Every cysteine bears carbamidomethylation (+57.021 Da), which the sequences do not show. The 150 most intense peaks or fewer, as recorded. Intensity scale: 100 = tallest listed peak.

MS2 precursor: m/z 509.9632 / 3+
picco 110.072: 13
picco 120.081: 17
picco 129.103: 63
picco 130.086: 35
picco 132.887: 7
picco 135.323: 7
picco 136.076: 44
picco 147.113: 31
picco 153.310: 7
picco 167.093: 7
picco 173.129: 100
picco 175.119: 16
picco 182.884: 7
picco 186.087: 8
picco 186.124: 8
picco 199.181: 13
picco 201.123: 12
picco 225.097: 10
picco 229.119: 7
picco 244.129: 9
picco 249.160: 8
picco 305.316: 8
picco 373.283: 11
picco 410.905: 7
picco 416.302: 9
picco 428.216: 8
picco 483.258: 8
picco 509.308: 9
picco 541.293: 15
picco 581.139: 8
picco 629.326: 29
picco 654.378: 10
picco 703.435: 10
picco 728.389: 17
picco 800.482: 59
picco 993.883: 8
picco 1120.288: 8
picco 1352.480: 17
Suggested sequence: SLDKGQVPSKDILK [90%]
Molecular formula: C67H118N18O22; Calculated monoisotopic mass: 1526.8668 Da; Mass error: +0.6 ppm; Bonds covered: 6 of 13; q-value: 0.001; Precursor neutral mass: 1526.868 Da
Peak annotations: y1 147.113 | y3 373.283 | y6 703.435 | y7 800.482 | b2 201.123 | b6 629.326 | b7 728.389 | y1-H2O 129.103 | y1-NH3 130.086 | b5-H2O 483.258 | a2 173.129 | int(GQ) 186.087 | int(KG) 186.124 | int(LD) 229.119 | int(DK) 244.129 | int(PSKD) 428.216 | int(PSKDIL) 654.378

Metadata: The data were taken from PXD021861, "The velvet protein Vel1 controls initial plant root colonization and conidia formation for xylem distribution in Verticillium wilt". The origin of the sample is Verticillium dahliae JR2. Protein digestion was performed with trypsin. Instrument: Q Exactive HF. The peak lists were processed by MaxQuant, which moves fragments of known charge to their 1+ m/z.